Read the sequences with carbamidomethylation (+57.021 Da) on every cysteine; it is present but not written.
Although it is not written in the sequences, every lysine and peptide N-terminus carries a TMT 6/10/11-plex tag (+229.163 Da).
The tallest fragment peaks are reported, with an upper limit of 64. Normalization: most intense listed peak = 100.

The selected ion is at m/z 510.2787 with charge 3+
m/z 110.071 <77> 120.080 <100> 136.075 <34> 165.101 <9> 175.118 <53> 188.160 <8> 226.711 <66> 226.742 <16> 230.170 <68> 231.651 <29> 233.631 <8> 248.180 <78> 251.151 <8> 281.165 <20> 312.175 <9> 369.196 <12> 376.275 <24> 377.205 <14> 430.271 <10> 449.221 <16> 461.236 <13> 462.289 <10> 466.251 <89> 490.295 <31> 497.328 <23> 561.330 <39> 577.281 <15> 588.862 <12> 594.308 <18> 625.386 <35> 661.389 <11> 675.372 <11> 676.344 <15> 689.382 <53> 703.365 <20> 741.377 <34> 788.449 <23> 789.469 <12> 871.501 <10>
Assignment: M[Oxidation]IAQVFQPGHR 99%
PTMs: oxidation on M1
Matched intensity: 62%
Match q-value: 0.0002
Observed mass: 1527.814 Da
Stretches of unproven order: I2-A3
Interpreted peaks: Imm-H 110.071, Imm-F 120.080, y1 175.118, intact tag 230.170, y4²⁺ 233.631, y2 312.175, y3 369.196, b1 377.205, y4-NH3 449.221, a2 462.289, y4 466.251, b3-CH4SO 497.328, b3 561.330, y5-NH3 577.281, y5 594.308, b4-CH4SO 625.386, a4 661.389, b4 689.382, y6 741.377, b5 788.449

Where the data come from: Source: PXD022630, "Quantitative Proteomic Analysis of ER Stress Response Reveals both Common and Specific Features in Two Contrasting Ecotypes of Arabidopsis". The sample derives from Arabidopsis thaliana. Conditions of this sample: material: whole seedlings. The digestion used trypsin. Instrument: Q Exactive, HCD.